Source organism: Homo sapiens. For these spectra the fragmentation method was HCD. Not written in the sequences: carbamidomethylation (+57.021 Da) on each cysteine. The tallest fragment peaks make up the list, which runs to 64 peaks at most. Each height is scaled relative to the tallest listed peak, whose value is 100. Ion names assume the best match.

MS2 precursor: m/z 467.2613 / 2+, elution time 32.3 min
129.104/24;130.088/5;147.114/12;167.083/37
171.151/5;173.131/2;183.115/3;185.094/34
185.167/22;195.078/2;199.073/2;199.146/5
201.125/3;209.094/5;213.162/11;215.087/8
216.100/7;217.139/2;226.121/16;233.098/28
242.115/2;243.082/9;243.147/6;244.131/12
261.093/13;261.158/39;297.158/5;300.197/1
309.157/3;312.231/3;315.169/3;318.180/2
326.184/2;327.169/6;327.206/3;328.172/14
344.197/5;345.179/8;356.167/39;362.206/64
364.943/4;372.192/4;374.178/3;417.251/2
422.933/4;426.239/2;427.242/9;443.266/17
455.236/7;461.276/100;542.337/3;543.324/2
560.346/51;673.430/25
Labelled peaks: y1 +K = 147.114; y2 +N = 261.158; y3 +T = 362.206; y4 +V = 461.276; y5 +V = 560.346; y6 +L = 673.430; b2 +EM = 261.093; b3 +L = 374.178; y1-18 = 129.104; y1-17 = 130.088; y2-18 = 243.147; y2-17 = 244.131; y3-18 = 344.197; y3-17 = 345.179; y4-18 = 443.266; y5-18 = 542.337; y5-17 = 543.324; b2-18 = 243.082; b3-18 = 356.167; b4-18 = 455.236; a2 = 233.098; int(VV-28) = 171.151; int(VT-28) = 173.131; int(VT-18) = 183.115; int(LV-28) = 185.167; int(VV) = 199.146; int(VT) = 201.125; int(LV) = 213.162; int(TN) = 216.100; int(VTN-18) = 297.158; int(VVT) = 300.197; int(LVV) = 312.231; int(VTN) = 315.169
Peptide: EMLVVTNK - 0.99
Molecular formula: C40H72N10O13S; Precursor error: +8.5 ppm; Cleavages seen: 6 of 7; Protein: Dematin (DMTN, Q08495); Residues: 346-353; Organism: Homo sapiens; Observed mass: 932.508 Da; Order not shown by the fragments: E1-M2